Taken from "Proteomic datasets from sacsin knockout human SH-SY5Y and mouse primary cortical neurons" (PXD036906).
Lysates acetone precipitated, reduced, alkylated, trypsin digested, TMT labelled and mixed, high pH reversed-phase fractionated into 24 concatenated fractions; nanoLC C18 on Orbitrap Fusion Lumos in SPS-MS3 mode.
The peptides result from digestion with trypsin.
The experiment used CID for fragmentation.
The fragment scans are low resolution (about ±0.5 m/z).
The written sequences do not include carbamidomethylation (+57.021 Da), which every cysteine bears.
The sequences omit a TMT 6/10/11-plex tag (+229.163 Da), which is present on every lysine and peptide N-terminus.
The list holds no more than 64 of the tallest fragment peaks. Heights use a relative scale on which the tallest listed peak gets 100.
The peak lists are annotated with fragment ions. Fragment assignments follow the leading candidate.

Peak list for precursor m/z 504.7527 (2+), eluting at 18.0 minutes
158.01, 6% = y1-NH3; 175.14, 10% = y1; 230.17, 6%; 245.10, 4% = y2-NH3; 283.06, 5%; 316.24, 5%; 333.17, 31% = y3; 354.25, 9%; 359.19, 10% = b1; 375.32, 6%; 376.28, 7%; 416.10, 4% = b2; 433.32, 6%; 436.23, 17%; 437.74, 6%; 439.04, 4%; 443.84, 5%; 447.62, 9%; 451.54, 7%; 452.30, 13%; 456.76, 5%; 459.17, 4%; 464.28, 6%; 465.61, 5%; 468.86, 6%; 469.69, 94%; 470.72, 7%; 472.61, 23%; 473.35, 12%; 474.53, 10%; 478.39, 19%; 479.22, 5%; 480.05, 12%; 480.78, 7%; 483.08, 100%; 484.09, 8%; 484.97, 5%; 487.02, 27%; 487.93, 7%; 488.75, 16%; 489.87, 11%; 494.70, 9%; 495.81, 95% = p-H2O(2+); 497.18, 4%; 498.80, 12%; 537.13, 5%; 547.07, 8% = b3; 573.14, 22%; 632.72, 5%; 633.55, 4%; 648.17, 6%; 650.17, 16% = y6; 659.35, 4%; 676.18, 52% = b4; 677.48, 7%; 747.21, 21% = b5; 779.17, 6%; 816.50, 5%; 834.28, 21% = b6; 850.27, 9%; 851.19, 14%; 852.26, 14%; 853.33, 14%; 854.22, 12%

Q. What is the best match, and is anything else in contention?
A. EGMEASR 95%

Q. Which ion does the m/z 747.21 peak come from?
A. m/z 747.21 is labelled b5, which refers to the first 5 residues (EGMEA), charge 1+.

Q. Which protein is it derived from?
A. DDB1- and CUL4-associated factor 11 (Dcaf11, Q91VU6), residues 391 to 397.

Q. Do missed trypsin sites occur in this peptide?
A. No missed sites.

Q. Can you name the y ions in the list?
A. y1, y3 and y6.